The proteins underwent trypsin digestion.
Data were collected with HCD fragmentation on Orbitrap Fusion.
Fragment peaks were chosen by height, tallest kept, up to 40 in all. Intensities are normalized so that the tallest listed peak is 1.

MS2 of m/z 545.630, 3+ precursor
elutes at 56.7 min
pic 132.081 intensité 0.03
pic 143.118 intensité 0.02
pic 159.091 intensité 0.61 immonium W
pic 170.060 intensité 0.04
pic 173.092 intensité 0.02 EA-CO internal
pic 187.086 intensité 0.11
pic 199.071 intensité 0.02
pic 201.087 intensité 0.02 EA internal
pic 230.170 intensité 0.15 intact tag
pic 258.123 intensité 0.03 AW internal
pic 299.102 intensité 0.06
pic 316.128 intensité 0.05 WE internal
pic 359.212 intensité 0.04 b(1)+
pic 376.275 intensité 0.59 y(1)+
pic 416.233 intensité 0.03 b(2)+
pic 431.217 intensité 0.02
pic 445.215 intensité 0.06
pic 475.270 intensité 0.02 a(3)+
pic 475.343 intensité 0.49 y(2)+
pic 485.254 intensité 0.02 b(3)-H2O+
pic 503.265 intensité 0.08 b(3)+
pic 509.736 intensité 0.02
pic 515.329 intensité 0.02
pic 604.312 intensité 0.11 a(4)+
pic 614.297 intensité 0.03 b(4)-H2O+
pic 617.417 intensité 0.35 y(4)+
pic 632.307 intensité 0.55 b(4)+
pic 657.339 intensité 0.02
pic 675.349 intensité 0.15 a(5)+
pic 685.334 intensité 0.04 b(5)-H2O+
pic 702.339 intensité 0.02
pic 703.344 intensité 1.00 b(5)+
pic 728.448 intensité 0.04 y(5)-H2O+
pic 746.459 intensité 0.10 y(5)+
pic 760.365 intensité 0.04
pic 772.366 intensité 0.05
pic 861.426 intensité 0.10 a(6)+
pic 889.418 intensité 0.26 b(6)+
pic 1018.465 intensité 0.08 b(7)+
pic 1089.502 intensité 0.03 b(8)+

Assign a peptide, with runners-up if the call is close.
(+229.16)-EGSEAWEAAVK(+229.16) (99%)

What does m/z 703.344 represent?
m/z 703.344 is identified as b(5)+, representing the first 5 residues (EGSEA), charge 1+.

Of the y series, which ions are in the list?
y1, y2, y4 and y5.

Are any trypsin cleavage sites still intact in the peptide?
No.

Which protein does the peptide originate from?
Dynein heavy chain, cytoplasmic (Dhc64C, P37276), residues 535 to 545.